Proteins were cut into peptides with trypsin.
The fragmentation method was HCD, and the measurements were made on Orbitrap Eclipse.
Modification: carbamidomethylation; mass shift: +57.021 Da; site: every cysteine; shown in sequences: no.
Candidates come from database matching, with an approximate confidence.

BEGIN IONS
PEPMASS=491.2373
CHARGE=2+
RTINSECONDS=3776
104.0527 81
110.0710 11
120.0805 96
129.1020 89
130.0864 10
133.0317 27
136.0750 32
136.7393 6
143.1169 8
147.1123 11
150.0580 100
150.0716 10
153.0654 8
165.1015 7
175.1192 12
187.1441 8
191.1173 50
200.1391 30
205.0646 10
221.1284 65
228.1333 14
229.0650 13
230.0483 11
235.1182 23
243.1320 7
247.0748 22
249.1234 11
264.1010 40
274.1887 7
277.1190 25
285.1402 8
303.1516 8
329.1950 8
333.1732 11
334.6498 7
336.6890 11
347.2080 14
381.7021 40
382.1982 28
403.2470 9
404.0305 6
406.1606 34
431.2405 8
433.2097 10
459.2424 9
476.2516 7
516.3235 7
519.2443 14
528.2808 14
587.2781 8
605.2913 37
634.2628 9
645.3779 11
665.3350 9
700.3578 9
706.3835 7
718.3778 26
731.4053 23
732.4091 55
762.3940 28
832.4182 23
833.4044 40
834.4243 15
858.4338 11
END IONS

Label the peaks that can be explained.
- 104.05: imm(M)
- 120.08: imm(F)
- 150.06: y1
- 200.14: b2
- 247.07: y2-NH3
- 264.10: y2
- 303.15: b5²⁺
- 329.20: b3-H2O
- 347.21: b3
- 406.16: int FEE
- 476.25: b4
- 519.24: int FEEL
- 587.28: b5-H2O
- 605.29: b5
- 700.36: b6-H2O
- 718.38: b6
- 832.42: b7

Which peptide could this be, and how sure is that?
AKFEELNM - confident, 99%

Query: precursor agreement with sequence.
The calculated m/z comes out at 491.2391, for an error of -3.7 ppm.

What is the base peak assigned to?
The peak at m/z 150.0580 is the ion y1, which here means the last residue (M), charge 1+.